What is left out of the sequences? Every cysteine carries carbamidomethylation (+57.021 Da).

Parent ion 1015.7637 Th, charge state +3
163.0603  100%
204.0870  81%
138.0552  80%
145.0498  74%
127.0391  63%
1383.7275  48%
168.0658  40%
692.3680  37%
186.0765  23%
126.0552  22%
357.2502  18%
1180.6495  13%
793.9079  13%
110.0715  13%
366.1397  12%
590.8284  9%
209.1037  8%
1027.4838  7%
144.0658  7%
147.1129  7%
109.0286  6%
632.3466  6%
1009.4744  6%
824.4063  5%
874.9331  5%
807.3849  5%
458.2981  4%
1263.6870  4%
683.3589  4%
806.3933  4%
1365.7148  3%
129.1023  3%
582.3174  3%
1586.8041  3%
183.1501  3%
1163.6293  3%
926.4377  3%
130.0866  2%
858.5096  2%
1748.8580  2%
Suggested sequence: HAN(HexNAc2Hex9)WTLTPLK - 90%
Modifications: an N-glycan of composition HexNAc2Hex9 on N3
Error: -1.6 ppm
From protein: Serum paraoxonase/arylesterase 1 (Pon1, P52430)
Position in protein: 251-260
Precursor neutral mass: 3044.269 Da
Residues whose order the peaks leave open: H1-A2, W4-L6, P8-L9
Peaks accounted for: ox HexNAc 204.0870 | ox HexNAc fragment 138.0552 | Y1 1383.7275 | ox HexNAc-2H2O 168.0658 | Y1^2 692.3680 | ox HexNAc-H2O 186.0765 | y(3) 357.2502 | Y0 1180.6495 | Y2^2 793.9079 | immonium H 110.0715 | ox HexHexNAc 366.1397 | Y0^2 590.8284 | b(2) 209.1037 | ox HexNAc fragment 144.0658 | y(1) 147.1129 | b(7) 824.4063 | Y3^2 874.9331 | b(7)-NH3 807.3849 | y(4) 458.2981 | b(7)-H2O 806.3933 | y(1)-H2O 129.1023 | Y2 1586.8041 | y(1)-NH3 130.0866 | y(7) 858.5096 | Y3 1748.8580

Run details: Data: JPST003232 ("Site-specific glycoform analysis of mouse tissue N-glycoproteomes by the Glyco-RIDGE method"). The specimen is from Mus musculus. Sample conditions: material: liver. Digestion was done with trypsin. The instrument was LTQ Orbitrap Velos.